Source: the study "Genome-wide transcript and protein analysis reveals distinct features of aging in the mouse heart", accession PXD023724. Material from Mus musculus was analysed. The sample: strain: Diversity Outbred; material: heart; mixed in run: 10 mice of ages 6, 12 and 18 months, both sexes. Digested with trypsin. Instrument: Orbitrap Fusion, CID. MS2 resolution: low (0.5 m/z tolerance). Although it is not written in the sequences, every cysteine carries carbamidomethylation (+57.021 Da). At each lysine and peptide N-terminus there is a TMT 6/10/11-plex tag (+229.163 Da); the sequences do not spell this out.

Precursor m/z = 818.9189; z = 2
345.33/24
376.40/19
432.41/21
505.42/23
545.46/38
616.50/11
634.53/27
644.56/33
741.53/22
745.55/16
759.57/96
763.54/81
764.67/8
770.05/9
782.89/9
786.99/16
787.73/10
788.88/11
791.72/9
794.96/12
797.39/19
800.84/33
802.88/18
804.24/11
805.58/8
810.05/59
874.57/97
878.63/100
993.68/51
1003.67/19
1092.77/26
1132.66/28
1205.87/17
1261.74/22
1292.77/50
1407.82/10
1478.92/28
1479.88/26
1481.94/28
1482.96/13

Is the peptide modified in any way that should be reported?
No modification to report.

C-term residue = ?
Lysine, written K.

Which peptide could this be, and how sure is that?
DSLVDDEEEK
Est. probability: 99%

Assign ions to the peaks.
878.63 is y5 | 874.57 is b6 | 759.57 is b5 | 763.54 is y4 | 810.05 is precursor-H2O^2 | 993.68 is y6 | 1292.77 is y9 | 545.46 is b3 | 644.56 is b4 | 1132.66 is b8 | 634.53 is y3 | 1092.77 is y7 | 345.33 is b1 | 505.42 is y2 | 741.53 is b5-H2O | 1261.74 is b9 | 432.41 is b2 | 376.40 is y1 | 1003.67 is b7 | 1205.87 is y8 | 745.55 is y4-H2O | 616.50 is a4 or y3-H2O | 764.67 is y4+i

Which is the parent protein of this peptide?
Thioredoxin-related transmembrane protein 4 (Tmx4, Q8C0L0), residues 254 to 263.

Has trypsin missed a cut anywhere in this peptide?
It has none.

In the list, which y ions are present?
y1, y2, y3, y4, y5, y6, y7, y8 and y9.